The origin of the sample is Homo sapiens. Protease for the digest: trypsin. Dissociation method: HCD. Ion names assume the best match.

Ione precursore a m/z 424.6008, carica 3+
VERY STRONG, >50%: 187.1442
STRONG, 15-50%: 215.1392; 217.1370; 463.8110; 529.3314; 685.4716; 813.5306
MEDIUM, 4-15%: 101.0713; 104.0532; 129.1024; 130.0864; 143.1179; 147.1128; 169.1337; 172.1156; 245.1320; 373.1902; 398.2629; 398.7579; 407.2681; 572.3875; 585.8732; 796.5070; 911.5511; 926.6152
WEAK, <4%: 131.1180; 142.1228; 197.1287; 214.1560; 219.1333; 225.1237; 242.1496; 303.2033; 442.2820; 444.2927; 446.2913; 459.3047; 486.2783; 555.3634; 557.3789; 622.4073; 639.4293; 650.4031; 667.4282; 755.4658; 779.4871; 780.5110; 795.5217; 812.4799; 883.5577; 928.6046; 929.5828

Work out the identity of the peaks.
m/z 147.11: y1 +K
m/z 303.20: y3 +GV
m/z 459.30: y4 +R
m/z 572.39: y5 +L
m/z 685.47: y6 +L
m/z 813.53: y7 +Q
m/z 407.27: y7²⁺
m/z 926.62: y8 +I
m/z 463.81: y8²⁺
m/z 529.33: y9²⁺ +M
m/z 585.87: y10²⁺ +L
m/z 215.14: b2 +TL
m/z 129.10: y1-H2O
m/z 130.09: y1-NH3
m/z 442.28: y4-NH3
m/z 555.36: y5-NH3
m/z 796.51: y7-NH3
m/z 398.76: y7-NH3²⁺
m/z 197.13: b2-H2O
m/z 187.14: a2
m/z 214.16: int. IQ-CO
m/z 217.14: int. LM-CO
m/z 242.15: int. IQ
m/z 245.13: int. LM
m/z 373.19: int. MIQ
m/z 486.28: int. LMIQ
m/z 101.07: immonium Q
m/z 104.05: immonium M

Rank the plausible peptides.
#1 TLMIQLLRGVK, probability 99%

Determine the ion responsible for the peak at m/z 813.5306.
m/z 813.5306 is labelled y7, which refers to the last 7 residues (QLLRGVK), charge 1+.